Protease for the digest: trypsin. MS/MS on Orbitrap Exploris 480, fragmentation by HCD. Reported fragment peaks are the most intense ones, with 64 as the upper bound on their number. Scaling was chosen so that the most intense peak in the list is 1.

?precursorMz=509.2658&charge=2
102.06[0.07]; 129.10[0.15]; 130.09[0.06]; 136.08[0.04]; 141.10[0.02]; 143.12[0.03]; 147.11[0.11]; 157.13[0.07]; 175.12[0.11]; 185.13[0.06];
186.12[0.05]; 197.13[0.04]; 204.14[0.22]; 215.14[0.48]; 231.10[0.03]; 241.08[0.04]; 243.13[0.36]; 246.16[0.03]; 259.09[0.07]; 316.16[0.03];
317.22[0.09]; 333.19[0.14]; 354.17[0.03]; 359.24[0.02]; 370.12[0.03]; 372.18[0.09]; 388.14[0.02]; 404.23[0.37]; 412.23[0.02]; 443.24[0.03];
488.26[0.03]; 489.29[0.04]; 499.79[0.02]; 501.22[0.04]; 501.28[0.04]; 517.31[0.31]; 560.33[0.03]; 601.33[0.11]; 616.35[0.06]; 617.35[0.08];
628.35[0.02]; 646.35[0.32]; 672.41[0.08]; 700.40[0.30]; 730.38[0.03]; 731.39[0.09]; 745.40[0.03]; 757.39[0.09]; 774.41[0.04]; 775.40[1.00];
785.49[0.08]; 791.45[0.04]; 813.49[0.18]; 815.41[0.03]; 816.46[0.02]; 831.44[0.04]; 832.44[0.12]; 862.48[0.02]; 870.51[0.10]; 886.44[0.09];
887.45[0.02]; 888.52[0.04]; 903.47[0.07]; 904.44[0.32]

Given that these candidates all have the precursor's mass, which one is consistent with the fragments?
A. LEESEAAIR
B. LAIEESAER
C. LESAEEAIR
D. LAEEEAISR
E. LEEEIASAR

Candidate E. Matched b and y ions stand at 7 for A, 3 for B, 5 for C, 3 for D and 11 for E.

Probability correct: 99%
Ion assignments: y1 at 175.12, y2 at 246.16, y3 at 333.19, y4 at 404.23, y5 at 517.31, y6 at 646.35, y7 at 775.40, y8 at 904.44, b2 at 243.13, b3 at 372.18, b4 at 501.22, y3-17 at 316.16, y6-18 at 628.35, y7-18 at 757.39, y8-18 at 886.44, b3-18 at 354.17, a2 at 215.14, int IA-28 at 157.13, int IA at 185.13, int EE-28 at 231.10, int EE-18 at 241.08, int EE at 259.09, int EEE-18 at 370.12, int EEE at 388.14, E immonium at 102.06